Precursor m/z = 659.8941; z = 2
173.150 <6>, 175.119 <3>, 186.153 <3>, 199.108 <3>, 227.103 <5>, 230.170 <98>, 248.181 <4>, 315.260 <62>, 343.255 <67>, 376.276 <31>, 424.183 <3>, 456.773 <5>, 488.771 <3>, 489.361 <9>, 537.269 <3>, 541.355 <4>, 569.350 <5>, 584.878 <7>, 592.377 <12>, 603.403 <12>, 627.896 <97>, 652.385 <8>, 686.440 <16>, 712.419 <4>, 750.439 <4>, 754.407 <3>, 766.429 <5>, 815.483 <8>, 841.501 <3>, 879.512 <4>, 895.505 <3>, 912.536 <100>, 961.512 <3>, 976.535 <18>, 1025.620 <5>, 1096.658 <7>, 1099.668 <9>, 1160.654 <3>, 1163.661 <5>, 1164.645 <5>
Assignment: (+229.16)-IPEM(+15.99)NIK(+229.16), 99%
Modified residues: a TMT 6/10/11-plex tag on the N-terminus, oxidation on M4 and a TMT 6/10/11-plex tag on K7
Precursor error: +0.3 ppm
Matched intensity: 85%
Bonds covered: 5 of 6
Stretches of unproven order: P2-E3
Peak annotations:
- 230.170: whole tag
- 315.260: a1+
- 343.255: b1+
- 376.276: y1+
- 456.773: y6-CH4SO++
- 488.771: y6++
- 489.361: y2+
- 541.355: a3+
- 569.350: b3+
- 603.403: y3+
- 627.896: precursor-CH4SO++
- 652.385: b4-CH4SO+
- 686.440: y4-CH4SO+
- 750.439: y4+
- 766.429: b5-CH4SO+
- 815.483: y5-CH4SO+
- 879.512: b6-CH4SO+
- 912.536: y6-CH4SO+
- 976.535: y6+

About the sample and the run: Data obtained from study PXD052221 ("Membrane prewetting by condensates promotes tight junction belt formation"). Origin (species): Canis lupus familiaris. Experimental condition: strain: MDCK-II. Protease for the digest: trypsin. Data were collected on Orbitrap Fusion Lumos.